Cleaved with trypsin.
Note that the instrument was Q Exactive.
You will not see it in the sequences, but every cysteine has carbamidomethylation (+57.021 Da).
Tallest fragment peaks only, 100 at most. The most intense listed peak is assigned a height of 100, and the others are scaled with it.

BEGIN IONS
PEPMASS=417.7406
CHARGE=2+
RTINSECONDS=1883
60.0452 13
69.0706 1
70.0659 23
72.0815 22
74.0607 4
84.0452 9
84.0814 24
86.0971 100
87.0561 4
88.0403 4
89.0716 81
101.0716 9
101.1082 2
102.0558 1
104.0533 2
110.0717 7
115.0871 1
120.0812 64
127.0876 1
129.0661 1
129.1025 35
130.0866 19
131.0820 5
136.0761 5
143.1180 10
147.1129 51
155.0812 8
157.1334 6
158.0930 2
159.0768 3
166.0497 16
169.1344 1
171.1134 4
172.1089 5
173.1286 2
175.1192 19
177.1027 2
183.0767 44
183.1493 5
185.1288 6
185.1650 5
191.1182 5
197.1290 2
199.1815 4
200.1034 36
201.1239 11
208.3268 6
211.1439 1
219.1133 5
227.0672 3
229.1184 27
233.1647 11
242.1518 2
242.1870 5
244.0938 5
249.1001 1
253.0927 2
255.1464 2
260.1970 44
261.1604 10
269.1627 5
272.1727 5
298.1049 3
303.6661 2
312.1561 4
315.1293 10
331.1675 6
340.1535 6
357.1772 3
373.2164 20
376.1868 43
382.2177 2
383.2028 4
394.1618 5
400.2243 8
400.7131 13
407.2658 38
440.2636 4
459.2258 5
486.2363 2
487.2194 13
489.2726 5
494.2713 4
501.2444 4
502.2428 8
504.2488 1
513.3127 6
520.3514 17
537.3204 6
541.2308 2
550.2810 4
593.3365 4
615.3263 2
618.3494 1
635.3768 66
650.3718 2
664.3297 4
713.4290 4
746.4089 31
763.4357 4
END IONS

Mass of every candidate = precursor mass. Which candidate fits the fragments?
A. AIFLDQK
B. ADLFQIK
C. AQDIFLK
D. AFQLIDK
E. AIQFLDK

Selected: C, AQDIFLK. b and y ion matches: 4 for A, 4 for B, 9 for C, 4 for D and 4 for E.

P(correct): 99%
Ion assignments:
84.0452 → imm. Q-NH3
84.0814 → imm. K-NH3
86.0971 → imm. L/I
88.0403 → imm. D
101.0716 → imm. Q
101.1082 → imm. K
120.0812 → imm. F
129.1025 → y1-H2O+
130.0866 → y1-NH3+
147.1129 → y1+
172.1089 → a2+
183.0767 → b2-NH3+
200.1034 → b2+
201.1239 → internal-DI-CO
229.1184 → internal-DI
233.1647 → internal-IF-CO
242.1870 → y2-H2O+
244.0938 → internal-QD
260.1970 → y2+
261.1604 → internal-IF
298.1049 → b3-NH3+
315.1293 → b3+
357.1772 → internal-QDI
373.2164 → y6-H2O++
376.1868 → internal-DIF
382.2177 → y6++
407.2658 → y3+
489.2726 → internal-DIFL
504.2488 → internal-QDIF
520.3514 → y4+
618.3494 → y5-NH3+
635.3768 → y5+
746.4089 → y6-NH3+
763.4357 → y6+